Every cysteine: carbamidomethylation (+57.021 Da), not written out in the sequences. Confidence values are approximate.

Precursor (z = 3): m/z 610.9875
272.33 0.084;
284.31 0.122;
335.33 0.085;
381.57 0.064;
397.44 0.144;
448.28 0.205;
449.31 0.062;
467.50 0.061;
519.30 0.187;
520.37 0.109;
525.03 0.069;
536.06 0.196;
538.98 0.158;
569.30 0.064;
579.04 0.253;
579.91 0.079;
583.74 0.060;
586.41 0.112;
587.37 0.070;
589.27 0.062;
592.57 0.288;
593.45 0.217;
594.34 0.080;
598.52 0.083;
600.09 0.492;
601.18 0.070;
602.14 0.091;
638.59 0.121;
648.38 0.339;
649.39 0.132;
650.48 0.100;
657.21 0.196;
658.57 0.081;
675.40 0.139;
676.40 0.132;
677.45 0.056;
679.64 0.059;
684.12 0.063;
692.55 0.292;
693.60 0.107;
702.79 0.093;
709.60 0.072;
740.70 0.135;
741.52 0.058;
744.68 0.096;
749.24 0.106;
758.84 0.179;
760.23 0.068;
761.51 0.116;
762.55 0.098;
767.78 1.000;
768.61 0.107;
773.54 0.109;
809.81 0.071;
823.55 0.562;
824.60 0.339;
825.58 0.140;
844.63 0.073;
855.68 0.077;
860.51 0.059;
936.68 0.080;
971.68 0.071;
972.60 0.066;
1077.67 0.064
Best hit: AFTGQVAPAQVLEALCR
Certainty: 0.90
Elemental formula: C80H131N23O24S; Bonds covered: 7 of 16; From protein: Hydroxyacylglutathione hydrolase-like protein (Haghl, Q9DB32); Location: 234-250; Precursor neutral mass: 1829.941 Da; Order not shown by the fragments: A1-A7, P8-Q10, C16-R17
Peak assignments:
* 648.38 = y5
* 692.55 = b14^2
* 592.57 = b12^2
* 579.04 = y10^2
* 448.28 = y3
* 657.21 = b13^2
* 536.06 = b11^2
* 519.30 = y4
* 675.40 = b7
* 649.39 = y5 M+1
* 761.51 = y6
* 586.41 = b6-H2O
* 749.24 = b15^2
* 335.33 = y2
* 449.31 = y3 M+1
* 860.51 = y7

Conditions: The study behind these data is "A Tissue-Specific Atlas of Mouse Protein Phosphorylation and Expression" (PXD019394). The material is from Mus musculus. Experimental condition: run type: fraction series; material: brain; extract: whole proteome, in-gel tryptic digest; fraction: 10. Digested with trypsin. Spectra were recorded on LTQ Orbitrap using CID fragmentation. Fragments were measured at unit resolution, so match them within 0.5 m/z.